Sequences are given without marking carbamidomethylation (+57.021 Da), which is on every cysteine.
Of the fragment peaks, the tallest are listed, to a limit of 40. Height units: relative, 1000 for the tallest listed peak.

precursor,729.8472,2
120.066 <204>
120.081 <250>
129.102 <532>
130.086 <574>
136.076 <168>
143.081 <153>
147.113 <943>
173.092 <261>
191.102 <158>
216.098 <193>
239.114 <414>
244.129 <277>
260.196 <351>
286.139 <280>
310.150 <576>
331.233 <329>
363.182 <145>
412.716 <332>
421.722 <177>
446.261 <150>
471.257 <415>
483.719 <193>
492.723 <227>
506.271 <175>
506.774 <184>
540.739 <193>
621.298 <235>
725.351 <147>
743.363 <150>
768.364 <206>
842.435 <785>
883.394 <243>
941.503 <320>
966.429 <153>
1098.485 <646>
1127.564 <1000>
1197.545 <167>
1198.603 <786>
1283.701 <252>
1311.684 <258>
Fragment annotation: 120.066 = y_1, 191.102 = y_2, 239.114 = b_2, 310.150 = b_3, 506.271 = b_5, 621.298 = b_6, 768.364 = b_7, 883.394 = b_8, 492.723 = b_9^2+, 1098.485 = b_10, 1197.545 = b_11, 173.092 = y_2-18, 244.129 = y_3-18, 966.429 = b_9-18, 483.719 = b_9-18^2+, 540.739 = b_10-18^2+, 120.081 = immonium F
Peptide matches: {"THAPVDFDTNVAAT": "secure, 99%"}
Modifications: none; Chemical formula: C63H95N17O23; Matched intensity: 35%; Backbone bonds with an ion: 11 of 13; Precursor neutral mass: 1457.680 Da; Order not shown by the fragments: T1-H2, P4-V5

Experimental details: Peptides were generated by digestion with trypsin. Fragmentation was carried out by HCD, with Q Exactive as the instrument.